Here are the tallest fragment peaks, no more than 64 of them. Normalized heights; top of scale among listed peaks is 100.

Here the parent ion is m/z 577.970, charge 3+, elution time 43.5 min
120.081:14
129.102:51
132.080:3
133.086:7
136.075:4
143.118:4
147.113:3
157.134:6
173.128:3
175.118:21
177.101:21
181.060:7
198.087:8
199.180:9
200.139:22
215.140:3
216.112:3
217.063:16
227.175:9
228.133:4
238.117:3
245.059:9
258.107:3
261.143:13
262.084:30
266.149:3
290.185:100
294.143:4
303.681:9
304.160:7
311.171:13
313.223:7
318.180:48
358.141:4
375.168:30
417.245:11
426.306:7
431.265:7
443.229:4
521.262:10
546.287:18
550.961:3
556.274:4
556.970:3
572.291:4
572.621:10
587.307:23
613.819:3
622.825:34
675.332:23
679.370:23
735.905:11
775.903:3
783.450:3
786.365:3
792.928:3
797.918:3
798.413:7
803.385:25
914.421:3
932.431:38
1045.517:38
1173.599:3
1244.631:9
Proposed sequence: M[Oxidation]NLIAKLEQEEIER
Posterior probability: 99%
PTMs: oxidation on M1 | Formula: C73H126N20O26S | Monoisotopic mass: 1730.8873 Da | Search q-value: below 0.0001
Annotation:
y1+	175.118
b2-CH4SO+	198.087
internal LI-CO	199.180
internal AK	200.139
internal LI	227.175
internal NL	228.133
b2-NH3+	245.059
internal EQ	258.107
b2+	262.084
y2+	304.160
b3-CH4SO+	311.171
internal IAK	313.223
b3-NH3+	358.141
b3+	375.168
y3+	417.245
internal LIAK	426.306
y4+	546.287
p-NH3+++	572.291
y9++	587.307
y10-H2O++	613.819
y10++	622.825
y5+	675.332
y11++	679.370
y12++	735.905
b7-NH3+	783.450
y6-NH3+	786.365
y13++	792.928
y6+	803.385
y7-H2O+	914.421
y7+	932.431
y8+	1045.517
y9+	1173.599
y10+	1244.631

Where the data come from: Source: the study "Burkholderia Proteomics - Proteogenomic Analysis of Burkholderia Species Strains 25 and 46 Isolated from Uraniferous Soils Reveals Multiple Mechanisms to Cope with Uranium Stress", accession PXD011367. Organism of origin: Burkholderia sp. H5.7(2011). Experimental condition: strain: SRS-46; genome: SAMN08567954; material: cells; treatment: uranyl nitrate; dose: 1000 µM uranium; time: 1 day; medium: 4 M medium with 0.04% yeast extract. Proteins were subjected to digestion with trypsin. The instrument in this experiment was Q Exactive.